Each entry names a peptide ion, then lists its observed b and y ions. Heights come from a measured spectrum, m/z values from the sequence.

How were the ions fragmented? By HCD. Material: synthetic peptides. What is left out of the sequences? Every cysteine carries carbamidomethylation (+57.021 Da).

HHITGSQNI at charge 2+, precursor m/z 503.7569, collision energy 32
275.125 100.0 = b2+
388.209 65.1 = b3+
761.369 62.9 = b7+
633.310 36.0 = b6+
875.412 34.1 = b8+
246.145 33.9 = y2+
546.278 30.3 = b5+
132.102 22.2 = y1+
489.257 21.4 = b4+
317.159 20.5 = b6++
438.210 15.1 = b8++
381.188 15.0 = b7++
273.643 12.5 = b5++
245.132 5.3 = b4++

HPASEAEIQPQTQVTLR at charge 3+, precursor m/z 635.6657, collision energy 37
942.537 100.0 = y8+
722.310 59.8 = b7+
175.119 48.7 = y1+
717.425 33.7 = y6+
235.119 30.9 = b2+
845.484 17.8 = y7+
593.268 16.4 = b6+
835.394 16.0 = b8+
616.378 10.7 = y5+
471.772 10.0 = y8++
389.251 9.4 = y3+
488.319 9.3 = y4+
522.231 8.2 = b5+
963.453 6.8 = b9+
288.203 5.4 = y2+
1070.595 5.3 = y9+

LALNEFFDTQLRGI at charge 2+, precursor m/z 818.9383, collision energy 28
949.510 100.0 = y8+
1096.579 93.0 = y9+
802.442 59.1 = y7+
185.128 46.1 = b2+
1339.664 45.7 = y11+
1225.621 37.5 = y10+
687.415 35.0 = y6+
345.224 27.0 = y3+
458.309 20.3 = y4+
541.298 19.2 = b5+
586.367 17.0 = y5+
298.213 15.1 = b3+
412.255 13.2 = b4+
726.878 12.1 = y12++
1452.748 10.3 = y12+
688.366 9.3 = b6+
670.336 6.9 = y11++
724.880 6.6 = b12++
762.396 4.3 = y13++
753.391 3.7 = b13++
835.435 2.5 = b7+
1179.568 2.0 = b10+
1292.652 1.5 = b11+
1051.510 1.3 = b9+
613.314 1.3 = y10++
548.793 1.1 = y9++
189.123 1.1 = y2+
475.259 0.7 = y8++

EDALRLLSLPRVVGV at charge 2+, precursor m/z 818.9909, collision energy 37
696.956 100.0 = y13++
1052.683 19.9 = y10+
826.515 19.9 = y8+
1011.583 19.1 = b9+
939.599 17.2 = y9+
632.872 15.3 = b11++
754.470 15.2 = y14++
316.114 15.0 = b3+
626.398 13.8 = y6+
245.077 7.8 = b2+
585.299 7.5 = b5+
760.451 7.4 = b14++
739.482 6.1 = y7+
898.499 5.9 = b8+
811.467 4.5 = b7+
175.108 4.1 = y2+
661.438 3.3 = y12++
682.406 2.9 = b12++
731.941 2.6 = b13++
604.896 2.3 = y11++
274.176 2.2 = y3+
698.383 2.0 = b6+
429.198 1.9 = b4+
529.346 1.2 = y5+
118.086 1.0 = y1+
1108.636 0.7 = b10+
449.753 0.6 = b8++
506.295 0.4 = b9++

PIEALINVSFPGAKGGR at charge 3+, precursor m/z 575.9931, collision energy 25
758.418 100.0 = y15++
642.368 39.5 = y7+
601.836 33.6 = y12++
693.896 29.2 = y14++
211.144 24.4 = b2+
321.688 23.5 = y7++
658.378 21.3 = y13++
545.294 20.6 = y11++
814.960 16.1 = y16++
876.469 15.1 = y9+
411.224 13.2 = b4+
524.308 13.1 = b5+
340.187 11.1 = b3+
789.437 8.2 = y8+
637.392 7.8 = b6+
438.738 7.5 = y9++
751.435 7.4 = b7+
395.222 6.5 = y8++
488.272 5.9 = y10++
1089.580 4.4 = y11+
937.535 3.1 = b9+
975.537 2.9 = y10+
850.503 2.7 = b8+
289.162 2.0 = y3+
417.257 1.7 = y4+
1202.664 0.6 = y12+

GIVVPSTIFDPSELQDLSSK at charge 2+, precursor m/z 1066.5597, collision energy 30
270.181 100.0 = b3+
1103.558 58.6 = y10+
1763.870 52.1 = y16+
882.439 31.1 = y16++
1365.653 26.8 = y12+
1218.585 19.5 = y11+
171.113 18.7 = b2+
369.250 11.9 = b4+
931.973 8.4 = y17++
1478.737 6.1 = y13+
321.177 5.9 = y3+
1579.785 5.5 = y14+
790.430 4.5 = y7+
677.346 4.3 = y6+
234.145 4.0 = y2+
549.288 3.2 = y5+

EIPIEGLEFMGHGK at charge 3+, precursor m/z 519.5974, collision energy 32
147.113 100.0 = y1+
657.829 54.2 = y12++
398.215 53.1 = y4+
1104.514 49.1 = y10+
243.134 45.2 = b2+
676.324 41.8 = y6+
204.134 37.7 = y2+
340.187 30.5 = b3+
975.472 30.3 = y9+
529.255 27.9 = y5+
805.366 22.4 = y7+
639.335 18.0 = b6+
677.329 17.2 = b12++
341.193 16.4 = y3+
338.665 12.9 = y6++
609.303 12.6 = y11++

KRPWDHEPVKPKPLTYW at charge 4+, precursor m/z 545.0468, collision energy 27
205.097 100.0 = y1+
658.363 85.6 = b16+++
475.236 49.1 = b7++
604.009 28.1 = b15+++
368.160 11.0 = y2+
537.284 10.7 = y13+++
573.296 10.1 = b9++
410.714 7.2 = b6++
683.362 6.8 = b5+
949.464 5.7 = b7+
452.750 5.0 = y7++
637.344 4.1 = b10++
904.493 3.9 = y7+
570.326 3.1 = b14+++
905.510 2.7 = b15++
342.185 2.6 = b5++
820.421 2.4 = b6+
457.582 2.1 = b11+++
683.695 1.9 = y16+++
453.255 1.8 = y11+++

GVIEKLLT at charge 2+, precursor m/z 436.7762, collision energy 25
716.455 100.0 = y6+
358.731 83.6 = y6++
603.371 68.4 = y5+
157.097 39.4 = b2+
120.066 34.6 = y1+
640.403 25.5 = b6+
753.487 24.3 = b7+
474.329 22.5 = y4+
270.181 9.9 = b3+
399.224 4.4 = b4+
527.319 4.4 = b5+
233.150 4.1 = y2+
408.265 1.5 = y7++
346.234 1.2 = y3+
377.247 0.9 = b7++
320.705 0.5 = b6++

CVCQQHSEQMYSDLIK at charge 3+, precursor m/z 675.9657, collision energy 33
883.895 100.0 = y14++
147.113 83.5 = y1+
260.106 71.7 = b2+
260.197 53.1 = y2+
738.403 38.8 = y6+
575.340 33.8 = y5+
373.281 33.5 = y3+
1213.577 29.8 = y10+
869.444 28.9 = y7+
579.227 22.1 = b9++
1029.388 21.9 = b8+
420.137 20.0 = b3+
997.502 18.8 = y8+
1126.545 16.8 = y9+
515.197 14.9 = b8++
1350.636 14.0 = y11+
933.430 13.8 = y15++
488.308 13.3 = y4+
803.880 7.4 = y13++
644.747 7.2 = b10++
1157.446 7.2 = b9+
450.676 6.3 = b7++
407.160 6.2 = b6++
369.705 3.8 = y6++
548.196 3.5 = b4+
739.851 3.4 = y12++
1478.694 3.2 = y12+

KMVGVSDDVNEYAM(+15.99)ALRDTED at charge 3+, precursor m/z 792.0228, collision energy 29
1045.498 100.0 = b10+
635.263 86.8 = y5+
1037.457 85.8 = y9+
819.384 85.2 = y7+
966.420 79.5 = y8+
1174.541 77.6 = b11+
832.387 73.5 = b8+
515.301 69.4 = b5+
931.455 67.3 = b9+
748.347 58.1 = y6+
263.087 57.4 = y2+
587.774 56.6 = b11++
134.045 51.8 = y1+
948.453 51.4 = b17++
359.211 32.5 = b3+
1200.520 26.7 = y10+
778.342 22.4 = b14++
717.360 21.2 = b7+
669.306 19.8 = b12++
416.697 12.2 = b8++